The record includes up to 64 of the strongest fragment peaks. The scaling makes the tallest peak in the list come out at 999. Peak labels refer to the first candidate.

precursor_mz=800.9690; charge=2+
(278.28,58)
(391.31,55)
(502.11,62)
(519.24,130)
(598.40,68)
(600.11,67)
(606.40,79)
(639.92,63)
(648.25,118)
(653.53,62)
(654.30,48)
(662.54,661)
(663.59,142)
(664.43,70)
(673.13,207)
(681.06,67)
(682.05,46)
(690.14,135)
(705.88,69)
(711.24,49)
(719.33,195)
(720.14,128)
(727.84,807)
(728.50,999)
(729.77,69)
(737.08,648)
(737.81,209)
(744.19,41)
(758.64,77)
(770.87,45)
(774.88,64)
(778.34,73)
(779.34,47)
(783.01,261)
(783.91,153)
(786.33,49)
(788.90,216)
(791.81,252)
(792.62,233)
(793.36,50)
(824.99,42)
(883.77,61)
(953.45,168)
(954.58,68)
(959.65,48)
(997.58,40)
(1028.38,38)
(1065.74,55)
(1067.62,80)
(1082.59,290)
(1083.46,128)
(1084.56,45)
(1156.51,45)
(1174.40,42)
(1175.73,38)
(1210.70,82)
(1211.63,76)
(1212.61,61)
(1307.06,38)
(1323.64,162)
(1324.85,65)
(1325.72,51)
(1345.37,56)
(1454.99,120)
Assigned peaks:
| m/z | ion |
|---|---|
| 278.28 | y2 |
| 391.31 | y3 |
| 519.24 | y4 |
| 648.25 | y5 |
| 673.13 | y11++ |
| 737.08 | y12++ |
| 711.24 | b6 |
| 953.45 | b8 |
| 1082.59 | b9 |
| 1210.70 | b10 |
| 1323.64 | b11 |
| 662.54 | b11++ |
| 1028.38 | y8-H2O |
| 1156.51 | y9-H2O |
| 727.84 | b12++ or y12-H2O++ |
| 791.81 | p-H2O++ |
| 954.58 | b8 isotope |
| 1083.46 | b9 isotope |
| 1211.63 | b10 isotope |
Sequences that fit:
1) KKAVQRLEEQLMK (high)
Modified residues: none | Elemental formula: C69H125N21O20S | Theoretical neutral mass: 1599.9130 Da | Mass error: +6.5 ppm | Share of listed intensity explained: 46% | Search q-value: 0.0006 | Protein: DNA topoisomerase 1 (TOP1, P11387) | Taxon: Homo sapiens | Order not shown by the fragments: A3-R6, L7-E8, M12-K13

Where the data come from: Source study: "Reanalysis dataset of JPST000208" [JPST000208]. Derived from Homo sapiens. Conditions of this sample: material: cultured cells; health: colorectal cancer; mixed cell lines: SW480 (non-metastatic) and SW620 (metastatic). Enzyme used for proteolysis: trypsin. Spectra from LTQ Orbitrap Velos. Expect fragment mass errors of up to 0.5 m/z.